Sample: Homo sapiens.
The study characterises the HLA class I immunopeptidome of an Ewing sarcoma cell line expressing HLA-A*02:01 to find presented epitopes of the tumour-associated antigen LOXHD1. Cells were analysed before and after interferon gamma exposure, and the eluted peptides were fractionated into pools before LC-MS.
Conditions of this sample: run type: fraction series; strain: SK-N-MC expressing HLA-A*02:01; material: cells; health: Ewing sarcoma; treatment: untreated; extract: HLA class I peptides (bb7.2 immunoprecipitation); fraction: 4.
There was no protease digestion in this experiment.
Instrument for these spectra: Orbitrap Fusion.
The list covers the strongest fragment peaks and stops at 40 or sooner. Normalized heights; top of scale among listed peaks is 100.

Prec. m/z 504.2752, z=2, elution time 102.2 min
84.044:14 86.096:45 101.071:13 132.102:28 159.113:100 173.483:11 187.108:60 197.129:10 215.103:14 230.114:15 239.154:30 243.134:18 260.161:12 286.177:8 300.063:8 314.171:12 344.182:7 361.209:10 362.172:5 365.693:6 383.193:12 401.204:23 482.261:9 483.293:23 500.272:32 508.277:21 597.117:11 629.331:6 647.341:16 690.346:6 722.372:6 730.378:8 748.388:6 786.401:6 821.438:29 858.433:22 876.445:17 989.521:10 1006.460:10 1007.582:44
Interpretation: SVVDVFTQL, probability 99%
Modified residues: none | Precursor error: +2.3 ppm | Source protein: Protein unc-13 homolog B (UNC13B, O14795) | Position in protein: 1108-1116 | Measured neutral mass: 1006.536 Da | Order taken from the database: S1-V2
Fragment ions:
84.044 14 Imm-Q-NH3
86.096 45 Imm-L/I
101.071 13 Imm-Q
132.102 28 y1
159.113 100 a2
173.483 11 none
187.108 60 b2
197.129 10 none
215.103 14 int. VD
230.114 15 int. TQ
239.154 30 none
243.134 18 y2-NH3
260.161 12 y2
286.177 8 b3
300.063 8 none
314.171 12 int. VVD
344.182 7 y3-NH3
361.209 10 y3
362.172 5 int. DVF
365.693 6 none
383.193 12 b4-H2O
401.204 23 b4
482.261 9 b5-H2O
483.293 23 none
500.272 32 b5
508.277 21 y4
597.117 11 none
629.331 6 b6-H2O
647.341 16 b6
690.346 6 none
722.372 6 y6
730.378 8 b7-H2O
748.388 6 b7
786.401 6 none
821.438 29 y7
858.433 22 b8-H2O
876.445 17 b8
989.521 10 none
1006.460 10 none
1007.582 44 none